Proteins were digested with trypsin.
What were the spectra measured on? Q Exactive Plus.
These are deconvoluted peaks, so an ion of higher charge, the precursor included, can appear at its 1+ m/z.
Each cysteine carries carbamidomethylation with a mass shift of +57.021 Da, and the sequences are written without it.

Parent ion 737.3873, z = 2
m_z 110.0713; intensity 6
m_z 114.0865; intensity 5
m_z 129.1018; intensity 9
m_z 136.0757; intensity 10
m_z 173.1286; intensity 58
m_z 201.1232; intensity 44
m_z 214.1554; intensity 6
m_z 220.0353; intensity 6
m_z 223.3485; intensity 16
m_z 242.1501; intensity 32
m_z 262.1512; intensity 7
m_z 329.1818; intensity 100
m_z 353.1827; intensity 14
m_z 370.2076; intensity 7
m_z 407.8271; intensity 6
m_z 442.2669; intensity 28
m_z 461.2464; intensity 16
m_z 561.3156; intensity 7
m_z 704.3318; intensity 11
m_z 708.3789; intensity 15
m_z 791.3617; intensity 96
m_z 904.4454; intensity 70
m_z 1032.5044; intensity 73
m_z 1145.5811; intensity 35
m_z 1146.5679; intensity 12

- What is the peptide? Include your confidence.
    SLQLQISNEANTR (0.99)

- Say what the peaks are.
  461.2464 → y4
704.3318 → y6
791.3617 → y7
904.4454 → y8
1032.5044 → y9
1145.5811 → y10
201.1232 → b2
329.1818 → b3
442.2669 → b4
173.1286 → a2
214.1554 → internal LQ-CO
242.1501 → internal LQ
370.2076 → internal QLQ